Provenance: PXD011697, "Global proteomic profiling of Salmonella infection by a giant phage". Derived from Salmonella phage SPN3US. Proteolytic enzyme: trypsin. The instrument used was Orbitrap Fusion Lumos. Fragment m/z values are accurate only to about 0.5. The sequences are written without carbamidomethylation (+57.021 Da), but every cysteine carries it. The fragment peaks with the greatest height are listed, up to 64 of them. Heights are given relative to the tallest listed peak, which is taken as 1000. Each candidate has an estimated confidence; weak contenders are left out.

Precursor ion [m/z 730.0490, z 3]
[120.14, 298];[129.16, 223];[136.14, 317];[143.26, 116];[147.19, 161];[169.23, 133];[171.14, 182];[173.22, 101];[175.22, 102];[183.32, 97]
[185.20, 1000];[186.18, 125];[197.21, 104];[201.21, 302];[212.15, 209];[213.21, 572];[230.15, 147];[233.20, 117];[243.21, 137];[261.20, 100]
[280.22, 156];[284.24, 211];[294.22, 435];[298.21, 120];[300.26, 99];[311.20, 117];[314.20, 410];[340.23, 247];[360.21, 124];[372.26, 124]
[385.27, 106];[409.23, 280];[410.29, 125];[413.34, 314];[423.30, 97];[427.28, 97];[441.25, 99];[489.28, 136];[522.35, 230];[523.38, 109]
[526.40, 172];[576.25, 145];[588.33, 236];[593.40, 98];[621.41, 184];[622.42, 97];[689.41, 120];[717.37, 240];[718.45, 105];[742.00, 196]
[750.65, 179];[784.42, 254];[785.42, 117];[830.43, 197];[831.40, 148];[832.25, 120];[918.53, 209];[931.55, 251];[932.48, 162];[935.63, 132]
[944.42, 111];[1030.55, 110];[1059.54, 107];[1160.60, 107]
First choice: VIAEIYPNQTQFYVIDFK [99%]
Formula: C105H154N22O29
Precursor error: -0.0 ppm
Backbone bonds with an ion: 14 of 17
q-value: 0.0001
Neutral mass: 2187.125 Da
Order not shown by the fragments: V1-I2, P7-Q9
Ions assigned: 147.19 -> y(1) | 294.22 -> y(2) | 409.23 -> y(3) | 522.35 -> y(4) | 621.41 -> y(5) | 311.20 -> y(5)²⁺ | 784.42 -> y(6) | 931.55 -> y(7) | 1059.54 -> y(8) | 1160.60 -> y(9) | 750.65 -> y(12)²⁺ | 213.21 -> b(2) | 284.24 -> b(3) | 413.34 -> b(4) | 526.40 -> b(5) | 689.41 -> b(6) | 129.16 -> y(1)-H2O | 185.20 -> a(2) | 385.27 -> a(4) | 120.14 -> imm. F | 136.14 -> imm. Y | 523.38 -> y(4)+i | 622.42 -> y(5)+i | 785.42 -> y(6)+i | 932.48 -> y(7)+i